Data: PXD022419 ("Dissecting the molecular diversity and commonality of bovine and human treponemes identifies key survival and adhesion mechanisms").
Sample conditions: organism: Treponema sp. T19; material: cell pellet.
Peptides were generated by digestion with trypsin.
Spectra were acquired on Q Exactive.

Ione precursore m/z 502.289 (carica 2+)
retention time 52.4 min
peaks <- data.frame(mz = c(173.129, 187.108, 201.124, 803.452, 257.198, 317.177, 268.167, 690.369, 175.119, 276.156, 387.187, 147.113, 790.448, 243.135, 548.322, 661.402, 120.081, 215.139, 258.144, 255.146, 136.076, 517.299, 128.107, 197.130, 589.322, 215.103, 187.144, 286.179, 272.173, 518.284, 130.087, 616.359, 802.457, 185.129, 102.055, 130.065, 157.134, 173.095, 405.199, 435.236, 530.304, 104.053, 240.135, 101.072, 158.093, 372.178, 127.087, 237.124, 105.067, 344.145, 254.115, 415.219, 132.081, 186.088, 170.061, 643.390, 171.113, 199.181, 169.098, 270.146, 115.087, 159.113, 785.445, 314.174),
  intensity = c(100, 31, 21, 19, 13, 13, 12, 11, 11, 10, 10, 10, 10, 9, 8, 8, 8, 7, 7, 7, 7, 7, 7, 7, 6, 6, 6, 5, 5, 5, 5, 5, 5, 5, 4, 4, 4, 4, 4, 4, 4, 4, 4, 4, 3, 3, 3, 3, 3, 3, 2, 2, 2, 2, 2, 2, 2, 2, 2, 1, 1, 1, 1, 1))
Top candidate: SILTALEEK, high
Molecular formula: C44H78N10O16
Explained intensity: 56%
Bond coverage: 7 of 8
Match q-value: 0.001
Protein match: Transglutaminase-like domain-containing protein (HMPREF9195_01488, A0AA87NLS9)
Precursor neutral mass: 1002.563 Da
Order not fixed by the main ion series: S1-I2
Assignments: 173.129 -> a2, 201.124 -> b2, 803.452 -> y7, 268.167 -> int LTA-H2O, 690.369 -> y6, 276.156 -> y2, 387.187 -> y3-H2O, 147.113 -> y1, 243.135 -> int LE, 215.139 -> int LT, 258.144 -> y2-H2O, 197.130 -> int LT-H2O, 589.322 -> y5, 187.144 -> int LT-CO, 286.179 -> int LTA, 518.284 -> y4, 130.087 -> y1-NH3, 185.129 -> int AL, 102.055 -> E immonium, 157.134 -> int AL-CO, 405.199 -> y3, 372.178 -> int LEE, 415.219 -> int TALE, 785.445 -> y7-H2O, 314.174 -> int ALE